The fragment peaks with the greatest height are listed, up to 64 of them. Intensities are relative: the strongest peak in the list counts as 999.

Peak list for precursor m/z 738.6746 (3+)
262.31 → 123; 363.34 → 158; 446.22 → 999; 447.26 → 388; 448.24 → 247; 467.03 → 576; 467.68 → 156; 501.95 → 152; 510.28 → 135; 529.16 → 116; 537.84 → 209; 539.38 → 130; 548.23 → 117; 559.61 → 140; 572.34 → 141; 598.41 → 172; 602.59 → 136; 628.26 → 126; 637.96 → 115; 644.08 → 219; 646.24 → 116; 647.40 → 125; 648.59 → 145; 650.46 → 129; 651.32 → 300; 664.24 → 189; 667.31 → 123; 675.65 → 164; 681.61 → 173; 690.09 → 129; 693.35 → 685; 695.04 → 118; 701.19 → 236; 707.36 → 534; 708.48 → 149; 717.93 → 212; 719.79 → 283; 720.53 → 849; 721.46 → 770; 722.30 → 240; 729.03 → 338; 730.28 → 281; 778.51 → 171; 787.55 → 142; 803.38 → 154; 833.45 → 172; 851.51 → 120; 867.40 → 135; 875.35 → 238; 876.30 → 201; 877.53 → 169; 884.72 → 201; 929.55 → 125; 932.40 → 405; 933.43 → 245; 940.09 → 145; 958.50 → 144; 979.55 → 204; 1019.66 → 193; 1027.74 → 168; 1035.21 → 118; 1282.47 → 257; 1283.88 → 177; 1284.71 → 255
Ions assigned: y4 (446.22), b7 (693.35), y9^2 (467.03), y7 (707.36), y9 (932.40), y4 iso1 (447.26), y14^2 (717.93), b10 (979.55), b9-H2O (833.45), b12^2 (598.41), y7 iso1 (708.48), y10^2 (510.28), b9 (851.51)
Likeliest peptide: KTAFGTSSAQTDSPQGGM(+15.99)PSSR
How sure: confident
Runners-up: nothing close
Mods: oxidation on M18; Monoisotopic mass: 2213.0019 Da; Bonds covered: 8 of 21; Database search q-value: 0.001; From protein: Zinc finger protein 217 (ZNF217, O75362); Taxon: Homo sapiens; Neutral mass: 2213.002 Da; Stretches of unproven order: K1-S7, T11-D12, P14-Q15, G16-M18, P19-R22

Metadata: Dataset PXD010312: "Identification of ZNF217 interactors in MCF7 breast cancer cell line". Sample: Homo sapiens. MCF7 cells crosslinked and processed for RIME; immunoprecipitation with anti-ZNF217 antibody (Abcam ab48133), on-bead digestion, LC-MS/MS on LTQ Orbitrap. Recorded for this sample: strain: MCF7; material: cells; treatment: pull-down with anti-ZNF217 antibody (RIME). For digestion, trypsin was used. Measured on LTQ Orbitrap (CID). Expect fragment mass errors of up to 0.5 m/z.